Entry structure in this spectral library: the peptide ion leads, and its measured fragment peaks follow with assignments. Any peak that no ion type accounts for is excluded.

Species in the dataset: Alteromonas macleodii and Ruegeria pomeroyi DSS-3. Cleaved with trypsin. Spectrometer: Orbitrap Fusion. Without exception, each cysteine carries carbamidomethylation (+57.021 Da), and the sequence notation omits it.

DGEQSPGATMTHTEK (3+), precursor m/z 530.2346
#1 [155.082:26] <PG internal>
#2 [157.097:22] <SP-CO internal>
#3 [173.056:53] <b2>
#4 [185.092:13] <SP internal>
#5 [187.072:22] <GE internal>
#6 [198.088:19] <QS-H2O internal>
#7 [216.098:16] <QS internal>
#8 [226.119:25] <PGA internal>
#9 [239.114:14] <TH internal>
#10 [242.114:15] <SPG internal>
#11 [284.088:28] <b3-H2O>
#12 [302.098:38] <b3>
#13 [377.203:28] <y3>
#14 [424.203:12] <y7++>
#15 [488.233:13] <y9++>
#16 [496.254:11] <y4-H2O>
#17 [514.263:27] <y4>
#18 [527.753:32] <y10-H2O++>
#19 [536.759:100] <y10++>
#20 [571.270:12] <y11-H2O++>
#21 [580.276:28] <y11++>
#22 [615.310:38] <y5>
#23 [635.795:14] <y12-NH3++>
#24 [746.351:32] <y6>
#25 [829.382:11] <y7-H2O>
#26 [847.398:47] <y7>
#27 [918.437:21] <y8>
#28 [957.446:16] <y9-H2O>
#29 [975.457:60] <y9>
#30 [1072.511:38] <y10>
Reliability: near certain, 99%

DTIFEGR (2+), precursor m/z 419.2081
#1 [158.092:9] <y1-NH3>
#2 [175.119:19] <y1>
#3 [187.144:9] <TI-CO internal>
#4 [189.087:32] <a2>
#5 [197.128:3] <TI-H2O internal>
#6 [199.071:12] <b2-H2O>
#7 [215.114:6] <y2-NH3>
#8 [215.138:2] <TI internal>
#9 [217.081:18] <b2>
#10 [232.140:37] <y2>
#11 [233.165:7] <IF-CO internal>
#12 [249.123:5] <FE-CO internal>
#13 [261.159:4] <IF internal>
#14 [277.118:5] <FE internal>
#15 [312.155:9] <b3-H2O>
#16 [343.171:2] <y3-H2O>
#17 [344.154:3] <y3-NH3>
#18 [361.182:24] <y3>
#19 [491.220:4] <y4-NH3>
#20 [508.250:100] <y4>
#21 [621.334:46] <y5>
Reliability: near certain, 99%

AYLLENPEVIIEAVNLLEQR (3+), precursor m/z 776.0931
#1 [175.119:26] <y1>
#2 [199.181:16] <LL-CO internal>
#3 [207.113:76] <a2>
#4 [212.103:10] <NP internal>
#5 [214.119:9] <VN internal>
#6 [227.103:28] <PE internal>
#7 [227.175:19] <LL internal>
#8 [235.108:100] <b2>
#9 [243.134:31] <LE internal>
#10 [286.152:13] <y2-NH3>
#11 [303.177:61] <y2>
#12 [314.172:11] <IEA internal>
#13 [326.171:32] <PEV internal>
#14 [341.146:9] <ENP internal>
#15 [348.192:56] <b3>
#16 [356.218:12] <LLE internal>
#17 [357.177:10] <LEN internal>
#18 [414.207:10] <y3-H2O>
#19 [432.221:61] <y3>
#20 [439.256:17] <PEVI internal>
#21 [440.212:14] <NPEV internal>
#22 [461.276:11] <b4>
#23 [545.305:59] <y4>
#24 [590.319:12] <b5>
#25 [658.387:29] <y5>
#26 [704.363:14] <b6>
#27 [755.405:11] <y6-NH3>
#28 [772.432:87] <y6>
#29 [871.501:45] <y7>
#30 [930.460:13] <b8>
#31 [942.538:53] <y8>
#32 [1029.527:23] <b9>
#33 [1054.561:11] <y9-NH3>
#34 [1071.580:68] <y9>
#35 [1142.609:17] <b10>
#36 [1184.664:42] <y10>
#37 [1297.747:23] <y11>
Reliability: near certain, 99%

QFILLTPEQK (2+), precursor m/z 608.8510
#1 [199.107:8] <TP internal>
#2 [199.180:13] <IL-CO internal>
#3 [215.139:7] <LT internal>
#4 [227.102:12] <PE internal>
#5 [227.175:12] <IL internal>
#6 [248.139:41] <a2>
#7 [257.160:15] <y2-H2O>
#8 [258.123:33] <b2-H2O>
#9 [258.146:21] <y2-NH3>
#10 [259.105:7] <b2-NH3>
#11 [275.171:28] <y2>
#12 [276.134:30] <b2>
#13 [355.160:25] <PEQ internal>
#14 [371.207:22] <b3-H2O>
#15 [372.190:32] <b3-NH3>
#16 [386.203:9] <y3-H2O>
#17 [389.217:21] <b3>
#18 [501.266:100] <y4>
#19 [597.374:7] <b5-H2O>
#20 [599.845:11] <parent-H2O++>
#21 [602.313:41] <y5>
#22 [715.397:30] <y6>
#23 [828.480:35] <y7>
#24 [941.563:24] <y8>
Reliability: near certain, 99%

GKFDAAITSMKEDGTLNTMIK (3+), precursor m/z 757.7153
#1 [169.097:48] <b2-NH3>
#2 [186.123:100] <b2>
#3 [258.108:27] <DAA internal>
#4 [260.196:37] <y2>
#5 [287.135:30] <b6-NH3++>
#6 [315.181:24] <b3-H2O>
#7 [333.191:31] <b3>
#8 [334.139:36] <FDA internal>
#9 [405.177:26] <FDAA internal>
#10 [448.220:24] <b4>
#11 [590.296:22] <b6>
#12 [776.376:18] <y14-NH3++>
#13 [877.473:35] <y8>
#14 [969.980:24] <y18++>
#15 [992.505:30] <y9>
#16 [1043.515:35] <y19++>
#17 [1103.543:18] <y10-H2O>
#18 [1121.550:46] <y10>
#19 [1249.643:24] <y11>
#20 [1568.767:18] <y14>
Reliability: near certain, 99%